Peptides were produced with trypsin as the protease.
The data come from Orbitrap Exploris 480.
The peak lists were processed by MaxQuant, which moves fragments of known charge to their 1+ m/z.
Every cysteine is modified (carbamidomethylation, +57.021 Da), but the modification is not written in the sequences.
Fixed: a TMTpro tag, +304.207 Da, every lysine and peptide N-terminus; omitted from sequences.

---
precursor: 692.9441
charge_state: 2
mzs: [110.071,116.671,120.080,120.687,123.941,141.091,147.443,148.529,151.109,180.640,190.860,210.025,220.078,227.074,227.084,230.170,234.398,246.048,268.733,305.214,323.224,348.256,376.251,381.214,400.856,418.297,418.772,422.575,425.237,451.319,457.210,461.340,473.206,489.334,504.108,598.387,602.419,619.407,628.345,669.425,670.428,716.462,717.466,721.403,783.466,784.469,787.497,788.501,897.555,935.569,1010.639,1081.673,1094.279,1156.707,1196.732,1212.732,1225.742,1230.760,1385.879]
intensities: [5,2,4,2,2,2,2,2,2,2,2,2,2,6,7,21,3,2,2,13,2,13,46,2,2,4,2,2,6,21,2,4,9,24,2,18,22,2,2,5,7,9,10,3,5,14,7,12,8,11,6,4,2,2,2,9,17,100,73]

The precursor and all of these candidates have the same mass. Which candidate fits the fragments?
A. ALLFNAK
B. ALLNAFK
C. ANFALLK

B = ALLNAFK.

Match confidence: good
Alternative assignments: ALINAFK - speculative
Explained peaks (first sequence): 120.080 imm. F, 305.214 intact tag, 348.256 a1, 376.251 b1, 451.319 y1, 461.340 a2, 489.334 b2, 598.387 y2, 602.419 b3, 669.425 y3, 716.462 b4, 783.466 y4, 787.497 b5